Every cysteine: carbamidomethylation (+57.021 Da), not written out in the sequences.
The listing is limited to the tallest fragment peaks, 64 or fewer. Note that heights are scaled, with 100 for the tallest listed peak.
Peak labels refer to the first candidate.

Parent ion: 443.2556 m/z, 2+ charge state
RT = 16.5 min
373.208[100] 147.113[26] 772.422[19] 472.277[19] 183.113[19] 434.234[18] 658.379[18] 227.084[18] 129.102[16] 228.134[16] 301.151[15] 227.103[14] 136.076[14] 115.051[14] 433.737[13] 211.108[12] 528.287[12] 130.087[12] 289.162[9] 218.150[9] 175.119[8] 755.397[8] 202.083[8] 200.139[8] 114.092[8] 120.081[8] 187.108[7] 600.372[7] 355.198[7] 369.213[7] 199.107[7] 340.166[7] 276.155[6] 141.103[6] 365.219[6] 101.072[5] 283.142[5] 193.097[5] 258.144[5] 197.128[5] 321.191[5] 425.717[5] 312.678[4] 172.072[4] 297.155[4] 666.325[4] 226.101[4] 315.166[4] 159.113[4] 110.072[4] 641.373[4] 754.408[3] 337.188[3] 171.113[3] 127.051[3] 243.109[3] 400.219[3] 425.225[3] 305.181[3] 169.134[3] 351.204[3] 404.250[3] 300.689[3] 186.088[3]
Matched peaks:
147.113: y1
276.155: y2
373.208: y3
472.277: y4
658.379: y6
772.422: y7
228.134: b2
315.166: b3
129.102: y1-H2O
130.087: y1-NH3
258.144: y2-H2O
355.198: y3-H2O
754.408: y7-H2O
755.397: y7-NH3
211.108: b2-NH3
297.155: b3-H2O
200.139: a2
159.113: int SV-CO
169.134: int VP-CO
187.108: int SV
197.128: int VP
199.107: int PE-CO
202.083: int NS
227.103: int PE
283.142: int NSV-H2O
301.151: int NSV
400.219: int NSVV
Peptide call: INSVVPEK (0.99)
PTMs: none | Molecular formula: C39H68N10O13 | Monoisotopic mass: 884.4967 Da | Precursor error: -0.1 ppm | Matched intensity: 58% | Backbone bonds with an ion: 7 of 7 | Observed mass: 884.497 Da | Order taken from the database: none

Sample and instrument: The digestion used trypsin. Instrument: Q Exactive HF; fragmentation: HCD.